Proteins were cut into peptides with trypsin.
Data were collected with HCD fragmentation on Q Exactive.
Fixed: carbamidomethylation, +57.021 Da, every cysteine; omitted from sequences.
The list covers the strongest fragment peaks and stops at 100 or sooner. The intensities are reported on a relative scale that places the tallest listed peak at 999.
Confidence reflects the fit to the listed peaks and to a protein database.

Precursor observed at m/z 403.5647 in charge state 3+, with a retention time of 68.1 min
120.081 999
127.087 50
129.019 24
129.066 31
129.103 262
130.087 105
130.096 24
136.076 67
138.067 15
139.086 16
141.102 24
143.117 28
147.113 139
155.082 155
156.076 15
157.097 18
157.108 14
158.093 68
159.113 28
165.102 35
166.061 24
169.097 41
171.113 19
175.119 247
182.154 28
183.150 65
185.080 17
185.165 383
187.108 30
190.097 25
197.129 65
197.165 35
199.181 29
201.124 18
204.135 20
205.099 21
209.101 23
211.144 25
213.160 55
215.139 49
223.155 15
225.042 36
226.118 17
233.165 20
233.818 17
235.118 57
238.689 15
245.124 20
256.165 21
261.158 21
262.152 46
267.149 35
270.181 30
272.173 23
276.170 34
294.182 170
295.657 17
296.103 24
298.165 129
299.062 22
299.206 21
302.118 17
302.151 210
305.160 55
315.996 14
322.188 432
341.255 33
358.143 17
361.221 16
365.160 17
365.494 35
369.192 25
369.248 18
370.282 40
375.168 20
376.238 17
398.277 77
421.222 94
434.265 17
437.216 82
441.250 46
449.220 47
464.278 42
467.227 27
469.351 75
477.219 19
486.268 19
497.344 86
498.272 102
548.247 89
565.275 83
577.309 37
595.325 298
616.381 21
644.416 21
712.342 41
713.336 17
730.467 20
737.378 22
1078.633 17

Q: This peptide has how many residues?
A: 10 residues in total.

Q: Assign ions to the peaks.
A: 120.081: imm(F); 322.188: y2; 175.119: y1; 548.247: y4-NH3; 497.344: b5; 565.275: y4; 437.216: y3; 398.277: b4; 469.351: a5; 158.093: y1-NH3; 305.160: y2-NH3; 712.342: y5; 370.282: a4; 270.181: internal LGV; 141.102: b3-H2O^2+; 644.416: b6; 256.165: internal GVV; 299.206: b3; 369.248: internal LGVV; 157.108: y1-H2O

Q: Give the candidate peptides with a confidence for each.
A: KLGVVFQDFR
Est. probability: 0.99
Also possible: -